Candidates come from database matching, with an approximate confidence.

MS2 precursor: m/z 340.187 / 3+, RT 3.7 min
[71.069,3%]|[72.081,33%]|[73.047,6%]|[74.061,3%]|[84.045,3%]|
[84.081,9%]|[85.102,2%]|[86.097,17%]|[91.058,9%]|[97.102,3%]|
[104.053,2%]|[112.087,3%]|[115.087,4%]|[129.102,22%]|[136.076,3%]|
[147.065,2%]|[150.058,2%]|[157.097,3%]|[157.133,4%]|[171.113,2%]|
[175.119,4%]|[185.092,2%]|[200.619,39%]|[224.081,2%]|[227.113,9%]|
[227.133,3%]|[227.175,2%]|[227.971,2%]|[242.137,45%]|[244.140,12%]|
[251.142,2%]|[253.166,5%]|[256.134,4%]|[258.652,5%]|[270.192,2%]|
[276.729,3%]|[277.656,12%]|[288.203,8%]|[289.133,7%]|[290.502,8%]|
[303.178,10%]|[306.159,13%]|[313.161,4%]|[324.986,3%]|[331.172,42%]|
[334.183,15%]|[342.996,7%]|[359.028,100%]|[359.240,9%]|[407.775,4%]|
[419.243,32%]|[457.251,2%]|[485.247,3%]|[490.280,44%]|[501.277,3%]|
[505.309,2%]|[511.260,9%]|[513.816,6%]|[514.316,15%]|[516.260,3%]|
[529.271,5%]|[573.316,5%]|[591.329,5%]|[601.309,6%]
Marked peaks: y1 +M 150.058, y2 +R 306.159, y3 +L 419.243, y4 +A 490.280, y5 +T 591.329, b2 +SR 244.140, b3 +S 331.172, b5 +PT 529.271, y2-NH3 289.133, y5-H2O 573.316, y8-H2O++ 457.251, b2-NH3 227.113, b3-H2O 313.161, b5-H2O 511.260, b5-H2O++ 256.134, a3 303.178, a5 501.277, precursor-H2O+++ 334.183, immonium T 74.061, immonium L/I 86.097, immonium M 104.053, immonium R-NH3 112.087
Plausible peptides:
- SRSPTALRM (high)
Mods: none | Monoisotopic mass: 1017.5389 Da | Matched intensity: 38% | Bond coverage: 7 of 8 | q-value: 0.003 | From protein: Very long chain fatty acid elongase 7 (ELOVL7, A1L3X0) | Location: 105-113 | Organism: Homo sapiens | Neutral mass: 1017.539 Da | Residues whose order the peaks leave open: S1-R2

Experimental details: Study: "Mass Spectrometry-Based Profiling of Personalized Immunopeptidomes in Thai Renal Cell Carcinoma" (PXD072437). Sample from Homo sapiens. Recorded for this sample: material: kidney tumour tissue; clinical group: renal cell carcinoma; extract: HLA class I immunopeptides (W6/32 immunoprecipitation); fraction: 1. Was there a digestion step? No, the peptides were measured without protease treatment. Acquisition instrument: Q Exactive HF.